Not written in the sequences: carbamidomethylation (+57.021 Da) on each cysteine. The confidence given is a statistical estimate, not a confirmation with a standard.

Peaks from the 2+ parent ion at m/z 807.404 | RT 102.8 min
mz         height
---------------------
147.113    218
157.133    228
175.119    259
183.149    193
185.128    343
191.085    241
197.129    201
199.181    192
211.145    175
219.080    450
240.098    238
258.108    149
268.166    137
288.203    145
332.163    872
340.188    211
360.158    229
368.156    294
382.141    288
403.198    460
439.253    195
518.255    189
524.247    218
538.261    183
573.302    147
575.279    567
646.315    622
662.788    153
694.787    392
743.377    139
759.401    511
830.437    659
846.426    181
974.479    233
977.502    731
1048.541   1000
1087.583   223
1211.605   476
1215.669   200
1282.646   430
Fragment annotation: 147.113 (y1), 157.133 (a2), 185.128 (b2), 191.085 (internal M(ox)A-CO), 219.080 (internal M(ox)A), 240.098 (internal QE-H2O), 258.108 (internal QE), 268.166 (b3-CH4SO), 332.163 (b3), 382.141 (internal M(ox)AY), 403.198 (b4), 518.255 (y4), 573.302 (b6-CH4SO), 575.279 (y5), 646.315 (y6), 759.401 (y7), 830.437 (y8), 977.502 (y9), 1048.541 (y10), 1211.605 (y11), 1282.646 (y12)
Peptide call: ALM(ox)AYAFALAGNQEK
Certainty: 99%
Modified residues: oxidation on M3
Chemical formula: C72H112N18O22S
Share of listed intensity explained: 69%
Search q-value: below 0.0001
Precursor neutral mass: 1612.793 Da

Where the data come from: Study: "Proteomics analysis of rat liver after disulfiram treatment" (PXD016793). The specimen is from Rattus norvegicus. Liver homogenized in sodium deoxycholate buffer, reduced/alkylated (TCEP, chloroacetamide), trypsin digested, SDB-RPS StageTip cleanup; nanoLC C18 120 min gradient, Q Exactive HF-X DDA top20 HCD positive mode; MaxQuant LFQ. Recorded for this sample: strain: Sprague-Dawley; material: liver; treatment: disulfiram; dose: 100 mg/kg body weight; medium: standard diet; time: 12 weeks. Protease for the digest: trypsin. The fragmentation method was HCD.